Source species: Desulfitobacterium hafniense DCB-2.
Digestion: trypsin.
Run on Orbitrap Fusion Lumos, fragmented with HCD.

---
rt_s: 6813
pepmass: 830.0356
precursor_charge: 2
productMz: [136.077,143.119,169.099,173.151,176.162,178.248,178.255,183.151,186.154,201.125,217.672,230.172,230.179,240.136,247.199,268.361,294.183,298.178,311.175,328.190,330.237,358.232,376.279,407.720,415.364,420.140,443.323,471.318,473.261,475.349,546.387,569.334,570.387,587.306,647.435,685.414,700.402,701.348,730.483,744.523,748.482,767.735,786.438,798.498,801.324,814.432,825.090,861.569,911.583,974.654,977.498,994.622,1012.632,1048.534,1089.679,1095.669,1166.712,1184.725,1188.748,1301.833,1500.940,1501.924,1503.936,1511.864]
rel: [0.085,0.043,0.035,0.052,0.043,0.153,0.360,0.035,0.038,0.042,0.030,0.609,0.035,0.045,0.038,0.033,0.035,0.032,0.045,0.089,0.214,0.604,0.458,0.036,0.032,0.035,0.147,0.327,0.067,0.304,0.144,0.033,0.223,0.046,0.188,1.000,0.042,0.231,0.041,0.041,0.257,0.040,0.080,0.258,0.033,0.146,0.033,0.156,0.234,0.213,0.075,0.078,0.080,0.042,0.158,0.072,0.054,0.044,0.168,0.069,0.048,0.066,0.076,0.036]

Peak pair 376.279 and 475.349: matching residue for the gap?
Observed 99.070, residue mass 99.068, matched to valine (V).

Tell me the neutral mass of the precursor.
Using (m/z − 1.00728) × 2, the mass is 1658.057 Da.

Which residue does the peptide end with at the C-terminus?
K, lysine.

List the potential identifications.
* [+229.1629]-QIVDILTTAVK[+229.1629] | 0.99

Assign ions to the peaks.
- tag ion, 230.172
- internal-IVD, 328.190
- a1, 330.237
- b1, 358.232
- y1, 376.279
- a2, 443.323
- b2, 471.318
- y2, 475.349
- y3, 546.387
- b3, 570.387
- y4, 647.435
- b4, 685.414
- y5, 748.482
- b5, 798.498
- y6, 861.569
- b6, 911.583
- y7, 974.654
- b7-18, 994.622
- b7, 1012.632
- y8, 1089.679
- b8-18, 1095.669
- b9-18, 1166.712
- b9, 1184.725
- y9, 1188.748
- y10, 1301.833
Looks chimeric with: [+229.1629]-GADNNLYAVGTPLTSSVANPAAASVAVVVK[+229.1629] (4+, m/z 829.47): b3 473.261, b4 587.306, b5 701.348, y5 744.523, b6 814.432, b7 977.498, b8 1048.534